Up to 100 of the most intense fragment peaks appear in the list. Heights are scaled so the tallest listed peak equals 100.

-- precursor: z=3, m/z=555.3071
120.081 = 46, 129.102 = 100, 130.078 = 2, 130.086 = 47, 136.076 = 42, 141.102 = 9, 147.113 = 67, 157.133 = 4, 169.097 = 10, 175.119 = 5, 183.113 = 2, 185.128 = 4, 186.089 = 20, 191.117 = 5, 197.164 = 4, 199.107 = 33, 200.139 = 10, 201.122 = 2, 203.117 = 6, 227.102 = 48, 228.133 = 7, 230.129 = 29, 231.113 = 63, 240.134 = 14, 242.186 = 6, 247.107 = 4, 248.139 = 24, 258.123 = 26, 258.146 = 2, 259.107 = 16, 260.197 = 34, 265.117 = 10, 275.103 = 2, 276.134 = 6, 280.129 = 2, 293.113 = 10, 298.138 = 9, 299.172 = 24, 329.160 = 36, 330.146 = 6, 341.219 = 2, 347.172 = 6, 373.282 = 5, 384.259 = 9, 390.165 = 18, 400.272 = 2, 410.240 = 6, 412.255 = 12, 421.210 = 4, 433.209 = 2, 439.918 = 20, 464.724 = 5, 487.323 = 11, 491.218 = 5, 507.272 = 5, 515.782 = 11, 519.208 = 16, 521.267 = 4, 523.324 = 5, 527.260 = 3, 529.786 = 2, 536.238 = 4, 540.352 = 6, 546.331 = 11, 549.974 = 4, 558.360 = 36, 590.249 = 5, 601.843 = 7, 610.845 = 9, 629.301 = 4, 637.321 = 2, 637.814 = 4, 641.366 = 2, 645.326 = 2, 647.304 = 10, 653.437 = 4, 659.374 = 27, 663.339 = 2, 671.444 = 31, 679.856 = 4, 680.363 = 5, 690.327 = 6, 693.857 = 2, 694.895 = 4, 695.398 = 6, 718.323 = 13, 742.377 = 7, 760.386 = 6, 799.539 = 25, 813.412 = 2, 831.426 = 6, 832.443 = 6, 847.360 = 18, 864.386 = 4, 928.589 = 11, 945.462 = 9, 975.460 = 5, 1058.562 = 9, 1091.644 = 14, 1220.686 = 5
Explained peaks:
147.113	y1
260.197	y2
373.282	y3
487.323	y4
558.360	y5
671.444	y6
799.539	y7
400.272	y7^2
928.589	y8
1091.644	y9
546.331	y9^2
1220.686	y10
610.845	y10^2
659.374	y11^2
439.918	y11^3
694.895	y12^2
276.134	b2
347.172	b3
129.102	y1-H2O
130.086	y1-NH3
242.186	y2-H2O
601.843	y10-H2O^2
258.123	b2-H2O
259.107	b2-NH3
329.160	b3-H2O
330.146	b3-NH3
718.323	b6-H2O
847.360	b7-H2O
975.460	b8-H2O
693.857	b12-H2O^2
248.139	a2
141.102	int(AP-CO)
157.133	int(IA-CO)
169.097	int(AP)
185.128	int(IA)
186.089	int(AN)
199.107	int(PE-CO)
200.139	int(NI-CO)
227.102	int(PE)
228.133	int(NI)
240.134	int(EK-H2O)
258.146	int(EK)
265.117	int(EY-CO)
275.103	int(EY-H2O)
280.129	int(APE-H2O)
293.113	int(EY)
298.138	int(APE)
299.172	int(IAN)
341.219	int(NIL)
390.165	int(PEY)
412.255	int(IANI)
421.210	int(YEK)
519.208	int(PEYE)
647.304	int(PEYEK)
760.386	int(PEYEKI)
120.081	immonium F
136.076	immonium Y
695.398	y12^2 M+1
Peptide: QFAPEYEKIANILK
Confidence: 99%
Elemental formula: C78H122N18O22
Calculated monoisotopic mass: 1662.8981 Da
Mass error: +0.8 ppm
Bonds covered: 12 of 13
Protein: Protein disulfide-isomerase A4 (PDIA4, P13667)
Residues: 96-109
Organism: Homo sapiens
Measured neutral mass: 1662.899 Da
Order not fixed by the main ion series: Q1-F2

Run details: The specimen is from Homo sapiens. Conditions of this sample: material: lung tissue; clinical group: lung squamous cell carcinoma tumor; method: label-free LC-MS/MS, Q Exactive, basic reversed-phase fractionation; fraction: bRPLC fraction 07. Digestion was done with trypsin. Acquired with HCD fragmentation.